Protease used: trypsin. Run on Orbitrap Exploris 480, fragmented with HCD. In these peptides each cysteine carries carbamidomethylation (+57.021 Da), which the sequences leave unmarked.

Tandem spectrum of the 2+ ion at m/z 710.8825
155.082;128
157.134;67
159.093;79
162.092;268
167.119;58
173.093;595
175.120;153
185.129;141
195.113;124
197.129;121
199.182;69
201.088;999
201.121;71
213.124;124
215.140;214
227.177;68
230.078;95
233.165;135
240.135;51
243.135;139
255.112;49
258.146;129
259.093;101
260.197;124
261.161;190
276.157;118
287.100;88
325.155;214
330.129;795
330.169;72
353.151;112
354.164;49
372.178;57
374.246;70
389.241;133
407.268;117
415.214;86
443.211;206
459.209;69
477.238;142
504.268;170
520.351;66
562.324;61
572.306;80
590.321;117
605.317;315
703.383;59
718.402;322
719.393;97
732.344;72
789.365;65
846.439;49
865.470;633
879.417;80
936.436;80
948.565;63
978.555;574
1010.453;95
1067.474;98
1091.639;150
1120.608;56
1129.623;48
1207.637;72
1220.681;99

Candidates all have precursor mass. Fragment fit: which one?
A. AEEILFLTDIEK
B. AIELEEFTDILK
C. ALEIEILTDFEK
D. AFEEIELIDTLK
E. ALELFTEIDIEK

The peptide is AEEILFLTDIEK (A). Tally of matched b and y ions: 12 for A, 3 for B, 3 for C, 1 for D and 4 for E.

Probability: 99%
Fragment assignments:
mz,ion
173.093,a2
197.129,int LT-H2O
199.182,int IL-CO
201.088,b2
215.140,int LT
227.177,int IL
233.165,int LF-CO
243.135,int EI
258.146,y2-H2O
259.093,int EE
261.161,int LF
276.157,y2
330.129,b3
330.169,int LTD
372.178,int EEI
374.246,int ILF
389.241,y3
443.211,b4
459.209,int TDIE
477.238,int FLTD
504.268,y4
605.317,y5
718.402,y6
865.470,y7
978.555,y8
1091.639,y9
1220.681,y10